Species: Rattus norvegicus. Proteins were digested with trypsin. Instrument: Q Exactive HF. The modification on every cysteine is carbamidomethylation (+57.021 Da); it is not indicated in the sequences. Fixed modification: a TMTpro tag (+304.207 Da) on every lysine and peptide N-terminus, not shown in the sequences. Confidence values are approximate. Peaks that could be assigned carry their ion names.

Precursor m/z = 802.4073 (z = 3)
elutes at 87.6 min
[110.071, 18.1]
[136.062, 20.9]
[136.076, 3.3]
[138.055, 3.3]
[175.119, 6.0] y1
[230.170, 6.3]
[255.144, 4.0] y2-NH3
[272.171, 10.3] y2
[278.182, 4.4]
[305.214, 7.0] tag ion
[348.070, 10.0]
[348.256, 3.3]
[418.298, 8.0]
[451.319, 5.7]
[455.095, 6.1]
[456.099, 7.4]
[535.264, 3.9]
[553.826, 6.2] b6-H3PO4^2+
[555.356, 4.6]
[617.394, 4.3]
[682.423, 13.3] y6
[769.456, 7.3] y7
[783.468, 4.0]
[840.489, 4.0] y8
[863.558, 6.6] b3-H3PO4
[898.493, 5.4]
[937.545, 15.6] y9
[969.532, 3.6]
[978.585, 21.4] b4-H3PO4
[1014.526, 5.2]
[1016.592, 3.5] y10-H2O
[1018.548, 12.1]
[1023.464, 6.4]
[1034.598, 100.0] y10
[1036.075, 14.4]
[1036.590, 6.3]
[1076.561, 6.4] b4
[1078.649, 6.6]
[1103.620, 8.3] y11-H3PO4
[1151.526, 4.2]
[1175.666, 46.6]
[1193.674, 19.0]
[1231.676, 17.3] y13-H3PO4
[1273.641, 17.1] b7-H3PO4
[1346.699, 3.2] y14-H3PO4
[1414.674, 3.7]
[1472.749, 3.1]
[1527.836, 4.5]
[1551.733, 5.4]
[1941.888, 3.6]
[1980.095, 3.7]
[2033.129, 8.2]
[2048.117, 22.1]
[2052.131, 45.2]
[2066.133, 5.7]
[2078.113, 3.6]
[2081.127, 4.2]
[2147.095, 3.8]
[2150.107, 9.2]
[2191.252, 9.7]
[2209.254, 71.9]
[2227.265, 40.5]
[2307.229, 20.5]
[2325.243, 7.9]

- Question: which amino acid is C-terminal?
  Arginine, i.e. R.

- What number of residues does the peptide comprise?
  17 residues.

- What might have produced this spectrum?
  KGS(ph)DGAS(ph)PPASPSIIPR (99%)

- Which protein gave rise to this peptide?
  Mitogen-activated protein kinase kinase kinase 10 (Map3k10, D3ZG83), residues 496 to 512.

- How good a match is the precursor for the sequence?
  Since the calculated m/z is 802.4089, the error works out to -2.0 ppm.